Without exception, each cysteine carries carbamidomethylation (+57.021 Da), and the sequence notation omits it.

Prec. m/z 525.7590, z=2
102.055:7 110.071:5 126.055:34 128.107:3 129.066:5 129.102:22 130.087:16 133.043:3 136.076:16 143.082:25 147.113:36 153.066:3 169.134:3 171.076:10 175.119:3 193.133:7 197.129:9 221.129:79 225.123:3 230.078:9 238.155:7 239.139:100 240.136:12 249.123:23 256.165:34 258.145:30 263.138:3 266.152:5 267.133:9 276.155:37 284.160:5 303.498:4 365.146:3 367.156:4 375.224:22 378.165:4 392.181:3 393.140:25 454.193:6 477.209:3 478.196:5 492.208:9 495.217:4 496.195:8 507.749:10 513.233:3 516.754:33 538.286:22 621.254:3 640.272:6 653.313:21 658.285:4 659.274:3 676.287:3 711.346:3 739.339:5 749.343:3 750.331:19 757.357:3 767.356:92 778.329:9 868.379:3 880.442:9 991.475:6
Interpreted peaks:
y(1) +K: 147.11
y(2) +E: 276.16
y(3) +V: 375.22
y(4) +Y: 538.29
y(5) +D: 653.31
y(6) +N: 767.36
y(7) +I: 880.44
b(1) +(ac)-Q: 171.08
b(2) +I: 284.16
b(4) +ND: 513.23
b(5) +Y: 676.29
y(1)-18: 129.10
y(1)-17: 130.09
y(2)-18: 258.15
y(6)-18: 749.34
y(6)-17: 750.33
b(2)-18: 266.15
b(2)-17: 267.13
b(4)-18: 495.22
b(5)-18: 658.29
b(6)-18: 757.36
a(1): 143.08
a(2): 256.17
precursor-18^2: 516.75
internal-ND: 230.08
internal-YV: 263.14
internal-DYV: 378.17
internal-YVE: 392.18
internal-NDY: 393.14
internal-NDYV: 492.21
Imm-E: 102.06
Imm-Y: 136.08
Interpretation: (ac)-QINDYVEK (more likely than not)
Observed mass: 1049.503 Da

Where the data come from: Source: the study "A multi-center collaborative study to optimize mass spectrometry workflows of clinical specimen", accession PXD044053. The biological material was derived from Homo sapiens. Round-robin benchmarking of clinical proteomics workflows: six laboratories analysed the same pooled human plasma and cerebrospinal fluid samples with their own best-practice sample preparation and LC-MS setups, in two rounds before and after sharing protocols. Workflows were compared for identifications, data completeness, retention time and quantitative precision, and inter-laboratory reproducibility. Digested with trypsin. Fragmentation technique: HCD.